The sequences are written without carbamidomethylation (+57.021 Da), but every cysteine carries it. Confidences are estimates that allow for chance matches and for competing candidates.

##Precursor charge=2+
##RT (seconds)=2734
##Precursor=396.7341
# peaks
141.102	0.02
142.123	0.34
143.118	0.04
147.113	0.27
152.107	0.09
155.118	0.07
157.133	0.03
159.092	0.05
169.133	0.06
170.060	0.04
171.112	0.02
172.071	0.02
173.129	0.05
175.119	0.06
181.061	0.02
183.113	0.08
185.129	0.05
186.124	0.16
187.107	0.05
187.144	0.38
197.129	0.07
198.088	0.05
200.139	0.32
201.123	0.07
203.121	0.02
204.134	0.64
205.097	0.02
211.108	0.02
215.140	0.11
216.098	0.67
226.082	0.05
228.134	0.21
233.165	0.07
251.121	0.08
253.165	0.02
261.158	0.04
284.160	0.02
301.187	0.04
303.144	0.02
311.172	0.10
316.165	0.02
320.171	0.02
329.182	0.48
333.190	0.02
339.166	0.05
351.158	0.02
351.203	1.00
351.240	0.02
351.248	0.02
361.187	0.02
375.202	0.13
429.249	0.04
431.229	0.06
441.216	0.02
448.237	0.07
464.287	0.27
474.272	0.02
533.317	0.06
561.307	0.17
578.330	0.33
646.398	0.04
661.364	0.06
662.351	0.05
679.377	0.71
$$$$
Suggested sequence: ITNLFGK
Reliability: 99%
PTMs: none | Molecular formula: C37H61N9O10 | Calculated mass: 791.4541 Da | Precursor error: -0.6 ppm | Explained intensity: 78% | Bond coverage: 6 of 6 | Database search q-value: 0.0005 | Precursor neutral mass: 791.454 Da | Residues the ladder does not order: none
Fragment assignments: 147.113 (y1+) | 186.124 (y2-H2O+) | 187.107 (y2-NH3+) | 187.144 (a2+) | 197.129 (b2-H2O+) | 198.088 (internal TN-H2O) | 200.139 (internal NL-CO) | 204.134 (y2+) | 205.097 (internal FG) | 215.140 (b2+) | 216.098 (internal TN) | 228.134 (internal NL) | 233.165 (internal LF-CO) | 261.158 (internal LF) | 301.187 (a3+) | 311.172 (b3-H2O+) | 329.182 (b3+) | 333.190 (y3-H2O+) | 351.203 (y3+) | 375.202 (internal NLF) | 464.287 (y4+) | 561.307 (y5-NH3+) | 578.330 (y5+) | 661.364 (y6-H2O+) | 662.351 (y6-NH3+) | 679.377 (y6+)

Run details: The analysed material came from Equus caballus. Cleavage enzyme: trypsin. Fragmentation by HCD.